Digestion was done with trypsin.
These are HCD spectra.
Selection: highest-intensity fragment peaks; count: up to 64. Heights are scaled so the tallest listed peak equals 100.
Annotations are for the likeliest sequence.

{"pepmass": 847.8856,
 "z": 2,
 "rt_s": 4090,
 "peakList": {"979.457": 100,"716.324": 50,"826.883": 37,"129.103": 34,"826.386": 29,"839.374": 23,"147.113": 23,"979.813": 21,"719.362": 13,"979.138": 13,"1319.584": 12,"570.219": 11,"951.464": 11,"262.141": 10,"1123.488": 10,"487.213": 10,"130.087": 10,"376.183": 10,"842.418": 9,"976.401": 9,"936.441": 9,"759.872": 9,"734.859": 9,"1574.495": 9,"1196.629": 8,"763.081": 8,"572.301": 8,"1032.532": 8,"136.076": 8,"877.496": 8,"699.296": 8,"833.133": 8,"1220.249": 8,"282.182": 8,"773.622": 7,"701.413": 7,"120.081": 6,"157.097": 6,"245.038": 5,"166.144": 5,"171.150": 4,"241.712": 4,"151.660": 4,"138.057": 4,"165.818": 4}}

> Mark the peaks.
y1 +K (147.113) | y2 +D (262.141) | y3 +N (376.183) | y6 +PNE (716.324) | y8 +EM (976.401) | y9 +F (1123.488) | b1 +[Carbamyl]-L (157.097) | b4 +RC[Carbamidomethyl]V (572.301) | b5 +F (719.362) | b7 +EM (979.457) | b10 +PNE (1319.584) | y1-NH3 (130.087) | y4-H2O (487.213) | y6-NH3 (699.296) | a1 (129.103) | p-NH3^2 (839.374) | internal PNEND (570.219) | imm F (120.081)

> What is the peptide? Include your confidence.
#1 [Carbamyl]-LRC[Carbamidomethyl]VFEMPNENDK 99%